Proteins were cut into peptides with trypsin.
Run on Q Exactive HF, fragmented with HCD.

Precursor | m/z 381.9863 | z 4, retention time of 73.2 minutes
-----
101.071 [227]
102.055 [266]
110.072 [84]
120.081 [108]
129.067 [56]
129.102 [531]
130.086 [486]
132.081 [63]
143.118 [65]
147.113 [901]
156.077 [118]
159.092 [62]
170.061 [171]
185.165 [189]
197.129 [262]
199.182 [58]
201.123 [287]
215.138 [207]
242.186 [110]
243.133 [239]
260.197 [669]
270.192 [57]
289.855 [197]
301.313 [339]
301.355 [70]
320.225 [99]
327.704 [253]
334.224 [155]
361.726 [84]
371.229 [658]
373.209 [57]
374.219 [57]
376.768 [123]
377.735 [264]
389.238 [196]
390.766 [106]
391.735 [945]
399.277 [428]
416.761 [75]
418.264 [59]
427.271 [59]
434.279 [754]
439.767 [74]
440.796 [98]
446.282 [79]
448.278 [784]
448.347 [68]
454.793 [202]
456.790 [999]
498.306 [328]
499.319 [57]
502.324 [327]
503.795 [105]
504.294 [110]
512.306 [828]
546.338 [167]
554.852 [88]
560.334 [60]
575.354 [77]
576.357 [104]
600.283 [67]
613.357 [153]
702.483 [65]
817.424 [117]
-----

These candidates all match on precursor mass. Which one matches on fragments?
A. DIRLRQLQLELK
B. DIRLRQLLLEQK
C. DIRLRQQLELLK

A fits best. b and y ions matched to peaks: 9 for A, 5 for B and 7 for C.

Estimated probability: 99%
Peaks accounted for: 391.735: b6²⁺; 147.113: y1; 512.306: b8²⁺; 448.278: b7²⁺; 260.197: y2; 371.229: y3-H2O; 129.102: y1-H2O; 130.086: y1-NH3; 498.306: b4; 502.324: y4; 201.123: a2; 102.055: imm(E); 327.704: b5²⁺; 243.133: internal LE; 101.071: imm(Q); 215.138: internal LE-CO; 389.238: y3; 613.357: y5-NH3; 504.294: b8-NH3²⁺ 13C; 242.186: y2-H2O; 503.795: b8-NH3²⁺; 439.767: b7-NH3²⁺; 560.334: b9-NH3²⁺; 270.192: internal IR